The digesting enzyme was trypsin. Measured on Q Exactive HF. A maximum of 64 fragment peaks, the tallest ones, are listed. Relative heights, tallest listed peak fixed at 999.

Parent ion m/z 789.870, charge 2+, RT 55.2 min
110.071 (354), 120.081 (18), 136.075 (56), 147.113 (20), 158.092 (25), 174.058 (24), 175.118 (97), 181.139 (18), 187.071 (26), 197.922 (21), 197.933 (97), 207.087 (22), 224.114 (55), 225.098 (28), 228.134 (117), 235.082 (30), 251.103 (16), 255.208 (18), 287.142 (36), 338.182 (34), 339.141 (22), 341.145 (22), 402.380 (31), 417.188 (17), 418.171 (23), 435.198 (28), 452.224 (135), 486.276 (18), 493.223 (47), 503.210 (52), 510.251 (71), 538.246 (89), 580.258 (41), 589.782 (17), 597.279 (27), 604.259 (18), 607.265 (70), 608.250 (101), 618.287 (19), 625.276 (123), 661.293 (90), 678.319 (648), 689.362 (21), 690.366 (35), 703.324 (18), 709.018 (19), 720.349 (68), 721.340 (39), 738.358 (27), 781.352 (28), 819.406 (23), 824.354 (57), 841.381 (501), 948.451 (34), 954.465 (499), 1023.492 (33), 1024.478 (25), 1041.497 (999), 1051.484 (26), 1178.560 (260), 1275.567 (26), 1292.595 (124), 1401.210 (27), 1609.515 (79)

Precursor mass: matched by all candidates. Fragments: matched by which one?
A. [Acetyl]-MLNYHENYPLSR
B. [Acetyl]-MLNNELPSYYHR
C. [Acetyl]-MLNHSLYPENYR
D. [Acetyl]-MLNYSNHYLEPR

Option C. Matched b and y ions stand at 6 for A, 6 for B, 15 for C and 6 for D.

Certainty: secure
Identified fragments:
175.118,y(1) +R
338.182,y(2) +Y
452.224,y(3) +N
678.319,y(5) +PE
841.381,y(6) +Y
954.465,y(7) +L
1041.497,y(8) +S
1178.560,y(9) +H
589.782,y(9)++
1292.595,y(10) +N
174.058,b(1) +[Acetyl]-M
287.142,b(2) +L
538.246,b(4) +NH
625.276,b(5) +S
738.358,b(6) +L
158.092,y(1)-NH3
435.198,y(3)-NH3
661.293,y(5)-NH3
824.354,y(6)-NH3
1023.492,y(8)-H2O
1024.478,y(8)-NH3
1275.567,y(10)-NH3
607.265,b(5)-H2O
608.250,b(5)-NH3
720.349,b(6)-H2O
510.251,a(4)
597.279,a(5)
781.352,prec-NH3++
207.087,internal HS-H2O
225.098,internal HS
228.134,internal LN
339.141,internal NHS
341.145,internal PEN
110.071,immonium H
136.075,immonium Y